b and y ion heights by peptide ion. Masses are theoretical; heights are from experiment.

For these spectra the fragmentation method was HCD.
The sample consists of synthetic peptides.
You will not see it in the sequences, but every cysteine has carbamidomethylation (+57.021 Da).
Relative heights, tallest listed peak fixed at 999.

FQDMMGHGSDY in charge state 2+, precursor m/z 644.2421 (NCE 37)
BEGIN PEAKS
182.081 | 549 y1
276.134 | 739 b2
297.108 | 260 y2
384.140 | 30 y3
391.161 | 769 b3
424.165 | 20 b7^2
441.162 | 110 y4
496.192 | 40 b9^2
522.202 | 40 b4
578.221 | 999 y5
635.242 | 649 y6
766.282 | 310 y7
897.323 | 190 y8
1012.350 | 340 y9
1106.403 | 50 b10
1140.408 | 30 y10
END PEAKS

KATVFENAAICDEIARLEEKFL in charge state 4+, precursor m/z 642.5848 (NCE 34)
BEGIN PEAKS
132.102 | 70 y1
200.139 | 40 b2
274.166 | 10 b5^2
279.170 | 350 y2
301.187 | 40 b3
338.687 | 70 b6^2
395.708 | 190 b7^2
400.255 | 230 b4
407.265 | 130 y3
431.227 | 300 b8^2
466.745 | 30 b9^2
467.771 | 20 y7^2
503.290 | 70 y8^2
508.257 | 150 y12^3
536.308 | 80 y4
545.952 | 110 y13^3
547.324 | 220 b5
559.832 | 80 y9^2
624.353 | 150 y10^2
665.350 | 20 y5
674.338 | 20 y17^3
676.366 | 260 b6
681.867 | 290 y11^2
756.384 | 10 y19^3
761.882 | 999 y12^2
778.435 | 20 y6
790.409 | 440 b7
818.424 | 440 y13^2
853.943 | 200 y14^2
861.446 | 390 b8
889.461 | 50 y15^2
932.484 | 380 b9
946.483 | 30 y16^2
1005.573 | 60 y8
1045.568 | 40 b10
1118.657 | 20 y9
1362.726 | 20 y11
END PEAKS

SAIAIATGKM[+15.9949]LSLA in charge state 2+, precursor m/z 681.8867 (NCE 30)
BEGIN PEAKS
159.076 | 130 b2
203.139 | 280 y2
272.160 | 749 b3
343.198 | 999 b4
456.282 | 270 b5
480.763 | 90 b10^2
527.319 | 70 b6
580.821 | 60 b12^2
628.366 | 70 b7
735.407 | 160 y7
813.483 | 90 b9
836.455 | 270 y8
907.492 | 480 y9
960.518 | 140 b10
1020.576 | 150 y10
1073.602 | 140 b11
1091.613 | 140 y11
1160.634 | 140 b12
END PEAKS

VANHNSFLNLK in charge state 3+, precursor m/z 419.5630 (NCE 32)
BEGIN PEAKS
147.113 | 999 y1
171.113 | 200 b2
244.166 | 20 y4^2
260.197 | 639 y2
285.156 | 20 b3
312.148 | 20 b6^2
374.240 | 559 y3
422.215 | 50 b4
486.767 | 739 y8^2
487.324 | 430 y4
536.258 | 100 b5
543.788 | 230 y9^2
579.307 | 260 y10^2
623.290 | 100 b6
634.392 | 210 y5
721.424 | 380 y6
770.358 | 30 b7
835.467 | 589 y7
972.526 | 100 y8
END PEAKS

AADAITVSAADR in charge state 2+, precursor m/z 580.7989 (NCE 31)
BEGIN PEAKS
143.081 | 125 b2
175.119 | 187 y1
258.108 | 437 b3
329.146 | 500 b4
432.220 | 62 y4
442.230 | 62 b5
519.252 | 375 y5
618.321 | 250 y6
719.368 | 999 y7
832.452 | 250 y8
903.489 | 62 y9
1018.516 | 62 y10
END PEAKS

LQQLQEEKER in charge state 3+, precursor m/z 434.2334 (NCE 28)
BEGIN PEAKS
175.119 | 159 y1
242.150 | 613 b2
281.153 | 45 y4^2
304.162 | 114 y2
345.674 | 45 y5^2
370.208 | 136 b3
409.704 | 204 y6^2
432.257 | 204 y3
466.246 | 522 y7^2
483.293 | 23 b4
530.275 | 999 y8^2
561.299 | 250 y4
594.304 | 500 y9^2
690.342 | 409 y5
818.400 | 363 y6
931.484 | 136 y7
END PEAKS

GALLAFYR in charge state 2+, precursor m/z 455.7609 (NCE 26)
BEGIN PEAKS
129.066 | 30 b2
175.119 | 40 y1
242.150 | 380 b3
335.190 | 20 y5^2
338.182 | 50 y2
355.234 | 40 b4
391.732 | 20 y6^2
426.271 | 20 b5
485.251 | 270 y3
556.288 | 999 y4
669.372 | 649 y5
782.456 | 120 y6
END PEAKS

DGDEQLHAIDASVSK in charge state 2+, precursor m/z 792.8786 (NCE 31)
BEGIN PEAKS
147.113 | 410 y1
173.056 | 100 b2
234.145 | 999 y2
288.083 | 260 b3
333.213 | 180 y3
417.125 | 260 b4
420.245 | 190 y4
464.248 | 150 y9^2
491.282 | 460 y5
545.184 | 240 b5
547.741 | 80 b10^2
583.260 | 50 b11^2
584.820 | 90 y11^2
606.309 | 300 y6
649.341 | 200 y12^2
658.268 | 140 b6
706.854 | 70 y13^2
719.393 | 260 y7
735.365 | 290 y14^2
790.430 | 809 y8
795.327 | 410 b7
866.364 | 470 b8
927.489 | 809 y9
979.448 | 250 b9
1040.573 | 250 y10
1094.475 | 320 b10
1165.512 | 190 b11
1252.544 | 240 b12
1351.612 | 90 b13
1438.645 | 80 b14
END PEAKS

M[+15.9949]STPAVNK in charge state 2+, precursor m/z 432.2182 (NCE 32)
BEGIN PEAKS
147.113 | 260 y1
235.075 | 509 b2
261.156 | 539 y2
264.661 | 539 y5^2
336.122 | 30 b3
360.224 | 310 y3
431.261 | 180 y4
504.212 | 30 b5
528.314 | 999 y5
629.362 | 200 y6
716.394 | 140 y7
END PEAKS

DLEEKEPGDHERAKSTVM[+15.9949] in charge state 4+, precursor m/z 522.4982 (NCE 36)
BEGIN PEAKS
166.053 | 856 y1
229.118 | 464 b2
265.122 | 107 y2
358.161 | 71 b3
448.551 | 392 y12^3
487.203 | 36 b4
534.263 | 178 y14^3
537.772 | 321 y9^2
577.277 | 143 y15^3
581.296 | 71 y5
595.285 | 71 y10^2
608.290 | 214 b16^3
615.298 | 214 b5
620.292 | 392 y16^3
623.796 | 178 y11^2
641.313 | 107 b17^3
657.986 | 36 y17^3
672.322 | 999 y12^2
736.844 | 143 y13^2
744.341 | 107 b6
800.891 | 71 y14^2
END PEAKS

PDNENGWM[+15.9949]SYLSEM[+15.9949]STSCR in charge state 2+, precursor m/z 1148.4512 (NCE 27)
BEGIN PEAKS
327.130 | 166 b3
422.182 | 333 y3
456.173 | 333 b4
570.215 | 250 b5
610.261 | 83 y5
757.297 | 333 y6
813.316 | 83 b7
886.339 | 333 y7
973.371 | 999 y8
1042.411 | 83 y17^2
1086.455 | 666 y9
1249.519 | 250 y10
1323.531 | 83 b11
1336.551 | 666 y11
1483.586 | 500 y12
1669.666 | 166 y13
1726.687 | 250 y14
END PEAKS